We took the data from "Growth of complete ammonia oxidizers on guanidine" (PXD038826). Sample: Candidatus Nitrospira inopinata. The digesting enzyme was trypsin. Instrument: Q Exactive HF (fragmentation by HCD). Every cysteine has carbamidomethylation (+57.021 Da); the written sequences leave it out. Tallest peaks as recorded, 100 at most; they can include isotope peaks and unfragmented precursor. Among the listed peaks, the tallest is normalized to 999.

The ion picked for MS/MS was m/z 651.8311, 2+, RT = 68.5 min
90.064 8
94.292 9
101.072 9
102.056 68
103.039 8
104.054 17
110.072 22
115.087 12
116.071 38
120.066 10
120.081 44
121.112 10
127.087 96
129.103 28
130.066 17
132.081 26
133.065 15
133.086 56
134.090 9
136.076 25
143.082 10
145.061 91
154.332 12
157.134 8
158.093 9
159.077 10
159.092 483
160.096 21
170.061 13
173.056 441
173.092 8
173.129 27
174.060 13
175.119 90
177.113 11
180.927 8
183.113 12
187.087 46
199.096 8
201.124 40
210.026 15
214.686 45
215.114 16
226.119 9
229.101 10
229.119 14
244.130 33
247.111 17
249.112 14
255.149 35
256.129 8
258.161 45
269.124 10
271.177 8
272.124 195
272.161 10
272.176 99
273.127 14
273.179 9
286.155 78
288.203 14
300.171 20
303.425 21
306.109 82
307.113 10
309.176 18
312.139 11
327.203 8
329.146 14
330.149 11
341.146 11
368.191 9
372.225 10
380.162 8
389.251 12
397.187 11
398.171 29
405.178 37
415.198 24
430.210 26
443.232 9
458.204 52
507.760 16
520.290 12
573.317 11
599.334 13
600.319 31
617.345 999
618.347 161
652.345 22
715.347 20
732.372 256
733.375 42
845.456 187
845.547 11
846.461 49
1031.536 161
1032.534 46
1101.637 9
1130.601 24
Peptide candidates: {"[+43.0058]-EVWIDPMTLR": 0.90}
Mods: carbamylation on the N-terminus
Monoisotopic mass: 1301.6438 Da
Matched intensity: 77%
Bonds covered: 9 of 9
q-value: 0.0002
Source protein: 3-dehydroquinate synthase (aroB, A0A0S4KQN2)
Residues: 166-175
Assignments: 175.12 = y1, 288.20 = y2, 389.25 = y3, 520.29 = y4, 617.35 = y5, 309.18 = y5 2+, 732.37 = y6, 845.46 = y7, 1031.54 = y8, 1130.60 = y9, 173.06 = b1, 272.12 = b2, 458.20 = b3, 158.09 = y1-NH3, 271.18 = y2-NH3, 372.23 = y3-NH3, 599.33 = y5-H2O, 600.32 = y5-NH3, 300.17 = y5-H2O 2+, 715.35 = y6-NH3, 507.76 = y8-NH3 2+, 145.06 = a1, 244.13 = a2, 430.21 = a3, 201.12 = internal ID-CO, 229.10 = internal PM, 229.12 = internal ID, 258.16 = internal VW-CO, 286.16 = internal VW, 312.14 = internal PMT-H2O, 330.15 = internal PMT, 415.20 = internal WID, 443.23 = internal PMTL, 102.06 = Imm-E, 104.05 = Imm-M, 159.09 = Imm-W, 160.10 = Imm-W M+1, 174.06 = b1 M+1, 273.13 = b2 M+1, 618.35 = y5 M+1, 733.38 = y6 M+1, 846.46 = y7 M+1, 1032.53 = y8 M+1